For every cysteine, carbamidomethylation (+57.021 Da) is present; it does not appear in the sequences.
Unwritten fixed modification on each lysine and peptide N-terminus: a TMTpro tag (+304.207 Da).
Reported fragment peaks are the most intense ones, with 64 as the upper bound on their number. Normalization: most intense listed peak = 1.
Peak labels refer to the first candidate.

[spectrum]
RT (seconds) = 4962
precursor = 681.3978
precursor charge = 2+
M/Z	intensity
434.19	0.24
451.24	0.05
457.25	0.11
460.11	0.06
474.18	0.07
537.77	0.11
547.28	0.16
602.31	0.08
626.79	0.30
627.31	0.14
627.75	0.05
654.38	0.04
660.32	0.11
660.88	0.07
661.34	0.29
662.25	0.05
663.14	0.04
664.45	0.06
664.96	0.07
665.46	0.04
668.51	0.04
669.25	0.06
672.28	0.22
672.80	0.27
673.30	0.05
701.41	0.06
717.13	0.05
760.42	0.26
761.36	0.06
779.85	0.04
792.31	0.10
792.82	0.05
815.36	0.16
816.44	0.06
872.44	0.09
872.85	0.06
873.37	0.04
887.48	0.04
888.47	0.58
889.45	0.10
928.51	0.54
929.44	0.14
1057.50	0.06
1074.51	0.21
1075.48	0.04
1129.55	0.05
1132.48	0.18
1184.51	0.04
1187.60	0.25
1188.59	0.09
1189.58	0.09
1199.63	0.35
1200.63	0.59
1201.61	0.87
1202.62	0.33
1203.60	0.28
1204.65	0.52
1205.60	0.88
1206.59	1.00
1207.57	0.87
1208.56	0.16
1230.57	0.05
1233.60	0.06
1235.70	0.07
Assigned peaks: 888.47 (b5), 928.51 (y7), 661.34 (b3), 760.42 (b4), 1187.60 (b7), 434.19 (b1), 672.28 (parent-18^2+), 1074.51 (b6), 815.36 (y6), 547.28 (b2), 929.44 (y7 isotope), 457.25 (y3-17), 889.45 (b5 isotope), 1188.59 (b7 isotope), 602.31 (y4), 474.18 (y3), 1057.50 (b6-17), 701.41 (y5), 816.44 (y6 isotope), 761.36 (b4 isotope), 662.25 (b3 isotope), 1075.48 (b6 isotope)
Suggested sequence: ELNVQWLR (99%)
Monoisotopic mass: 1360.7788 Da | Precursor error: +1.7 ppm | Share of listed intensity explained: 31% | Precursor neutral mass: 1360.781 Da | Residues whose order the peaks leave open: none

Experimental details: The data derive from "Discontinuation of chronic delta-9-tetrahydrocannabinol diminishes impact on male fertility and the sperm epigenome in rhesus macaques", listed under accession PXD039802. Sample: Macaca mulatta. Sample details: run type: fraction series; material: seminal fluid; mixed conditions: pre-THC, moderate THC, heavy THC and post-discontinuation samples plus pooled reference. Digest: trypsin. Measured on Orbitrap Fusion. Fragment m/z values are accurate only to about 0.5.